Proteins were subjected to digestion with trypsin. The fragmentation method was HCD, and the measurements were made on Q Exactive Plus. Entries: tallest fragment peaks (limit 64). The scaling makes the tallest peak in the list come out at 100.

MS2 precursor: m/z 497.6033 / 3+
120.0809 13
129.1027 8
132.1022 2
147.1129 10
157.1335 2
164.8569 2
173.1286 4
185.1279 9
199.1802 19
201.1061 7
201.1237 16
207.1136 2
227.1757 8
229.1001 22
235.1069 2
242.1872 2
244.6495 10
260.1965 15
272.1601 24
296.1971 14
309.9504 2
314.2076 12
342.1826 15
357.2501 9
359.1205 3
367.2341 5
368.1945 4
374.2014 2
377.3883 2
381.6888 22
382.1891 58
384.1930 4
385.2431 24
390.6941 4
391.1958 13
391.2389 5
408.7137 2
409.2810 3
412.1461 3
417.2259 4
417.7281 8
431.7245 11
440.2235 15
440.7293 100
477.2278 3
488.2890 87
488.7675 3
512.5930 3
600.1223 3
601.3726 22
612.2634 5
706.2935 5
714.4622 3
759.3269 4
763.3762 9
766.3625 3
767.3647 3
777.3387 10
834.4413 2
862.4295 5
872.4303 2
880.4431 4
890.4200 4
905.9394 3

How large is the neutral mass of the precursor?
It is 1489.788 Da, since (m/z − 1.00728) × 3 gives that value.

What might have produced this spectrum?
FSLEGGDALIPMLK
Probability correct: 99%

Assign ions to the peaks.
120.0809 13 Imm-F
129.1027 8 y1-18
132.1022 2 ?
147.1129 10 y1
157.1335 2 ?
164.8569 2 ?
173.1286 4 ?
185.1279 9 ?
199.1802 19 ?
201.1061 7 ?
201.1237 16 ?
207.1136 2 a2
227.1757 8 ?
229.1001 22 ?
235.1069 2 b2
242.1872 2 y2-18
244.6495 10 y4(2+)
260.1965 15 y2
272.1601 24 ?
296.1971 14 ?
309.9504 2 ?
314.2076 12 ?
342.1826 15 int(IPM)
357.2501 9 ?
359.1205 3 int(EGGD)
367.2341 5 ?
368.1945 4 ?
374.2014 2 ?
377.3883 2 ?
381.6888 22 ?
382.1891 58 ?
384.1930 4 ?
385.2431 24 ?
390.6941 4 ?
391.1958 13 ?
391.2389 5 y3
408.7137 2 ?
409.2810 3 ?
412.1461 3 ?
417.2259 4 ?
417.7281 8 ?
431.7245 11 ?
440.2235 15 ?
440.7293 100 ?
477.2278 3 b4
488.2890 87 y4
488.7675 3 ?
512.5930 3 ?
600.1223 3 ?
601.3726 22 y5
612.2634 5 ?
706.2935 5 b7
714.4622 3 y6
759.3269 4 b8-18
763.3762 9 ?
766.3625 3 ?
767.3647 3 ?
777.3387 10 b8
834.4413 2 ?
862.4295 5 a9
872.4303 2 b9-18
880.4431 4 ?
890.4200 4 b9
905.9394 3 ?

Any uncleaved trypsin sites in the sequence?
Zero missed sites.